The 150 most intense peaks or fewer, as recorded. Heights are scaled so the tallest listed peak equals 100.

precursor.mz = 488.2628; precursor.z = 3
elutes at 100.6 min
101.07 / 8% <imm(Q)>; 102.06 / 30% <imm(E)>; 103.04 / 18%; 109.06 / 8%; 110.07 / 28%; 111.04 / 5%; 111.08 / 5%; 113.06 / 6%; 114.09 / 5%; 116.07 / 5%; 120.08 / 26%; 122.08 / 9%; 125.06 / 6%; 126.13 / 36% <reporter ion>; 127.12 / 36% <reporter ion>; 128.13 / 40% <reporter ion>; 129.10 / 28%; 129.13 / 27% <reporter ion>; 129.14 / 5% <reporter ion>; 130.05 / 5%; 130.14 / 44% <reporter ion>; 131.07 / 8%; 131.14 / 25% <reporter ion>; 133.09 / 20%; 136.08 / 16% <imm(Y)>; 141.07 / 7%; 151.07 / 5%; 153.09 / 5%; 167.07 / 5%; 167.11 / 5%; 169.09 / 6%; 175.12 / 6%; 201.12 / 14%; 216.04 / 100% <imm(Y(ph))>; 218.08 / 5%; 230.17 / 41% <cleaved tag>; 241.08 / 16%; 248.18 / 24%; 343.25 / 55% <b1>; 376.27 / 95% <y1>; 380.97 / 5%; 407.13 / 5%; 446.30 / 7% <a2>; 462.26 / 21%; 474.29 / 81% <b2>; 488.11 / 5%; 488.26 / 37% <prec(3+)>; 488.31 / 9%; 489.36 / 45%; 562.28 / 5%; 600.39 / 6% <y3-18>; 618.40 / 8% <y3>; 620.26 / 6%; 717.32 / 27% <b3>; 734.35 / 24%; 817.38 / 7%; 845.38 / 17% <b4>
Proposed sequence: [TMT6plex]-LMY[Phospho]QELK[TMT6plex] [very high]
Modified residues: a TMT 6/10/11-plex tag on the N-terminus, phosphorylation on Y3 and a TMT 6/10/11-plex tag on K7; Elemental formula: C58[13C]8H110N11[15N]2O19PS; Monoisotopic mass: 1461.7708 Da; Error: -2.9 ppm; Matched intensity: 64%; Bond coverage: 5 of 6; From protein: 5'-3' exonuclease PLD3 (Pld3, O35405); Protein's organism: Mus musculus; Measured neutral mass: 1461.767 Da

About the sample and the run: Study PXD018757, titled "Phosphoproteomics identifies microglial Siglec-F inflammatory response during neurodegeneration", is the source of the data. The sample material stems from Mus musculus. Recorded for this sample: method: TMT labelled, phosphopeptide enrichment, LC-MS/MS; extract: phosphotyrosine enrichment. Enzyme used for proteolysis: trypsin. The experiment used HCD for fragmentation.